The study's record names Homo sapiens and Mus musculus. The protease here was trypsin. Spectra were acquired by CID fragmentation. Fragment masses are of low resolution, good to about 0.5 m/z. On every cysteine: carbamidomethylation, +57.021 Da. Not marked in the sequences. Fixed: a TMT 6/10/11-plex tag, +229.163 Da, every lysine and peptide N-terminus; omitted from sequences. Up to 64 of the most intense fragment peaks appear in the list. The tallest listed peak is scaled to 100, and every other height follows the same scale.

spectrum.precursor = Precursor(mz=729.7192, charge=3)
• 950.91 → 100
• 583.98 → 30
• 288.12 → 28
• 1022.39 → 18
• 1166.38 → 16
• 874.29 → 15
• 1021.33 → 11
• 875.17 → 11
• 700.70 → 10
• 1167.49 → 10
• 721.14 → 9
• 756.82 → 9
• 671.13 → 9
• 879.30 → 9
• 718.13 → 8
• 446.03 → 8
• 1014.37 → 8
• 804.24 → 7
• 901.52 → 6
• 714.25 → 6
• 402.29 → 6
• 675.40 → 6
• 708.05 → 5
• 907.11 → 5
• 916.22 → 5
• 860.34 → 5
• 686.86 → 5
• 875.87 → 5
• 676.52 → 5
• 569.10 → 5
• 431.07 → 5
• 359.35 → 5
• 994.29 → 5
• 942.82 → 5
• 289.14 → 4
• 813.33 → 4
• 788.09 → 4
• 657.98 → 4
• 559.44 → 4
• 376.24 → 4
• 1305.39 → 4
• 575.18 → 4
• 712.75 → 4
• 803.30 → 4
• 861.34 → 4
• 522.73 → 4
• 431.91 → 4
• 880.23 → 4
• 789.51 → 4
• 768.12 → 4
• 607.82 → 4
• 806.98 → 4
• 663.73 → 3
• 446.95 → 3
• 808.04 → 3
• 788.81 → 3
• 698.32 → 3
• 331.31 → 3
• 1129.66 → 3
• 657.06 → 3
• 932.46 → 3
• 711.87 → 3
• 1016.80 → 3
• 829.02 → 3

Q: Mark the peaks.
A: y2 = 288.12 | y11 = 1166.38 | y11^2 = 583.98 | b3 = 569.10 | b5 = 803.30 | b6 = 874.29 | b7 = 1021.33 | b11^2 = 700.70 | b12^2 = 756.82 | b16^2 = 950.91 | b4-H2O = 714.25 | y11+i = 1167.49

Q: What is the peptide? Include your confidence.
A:
1) EPLYAAFPGSHLTNGDLR, 0.99

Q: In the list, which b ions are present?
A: b3, b5, b6, b7, b11, b12 and b16.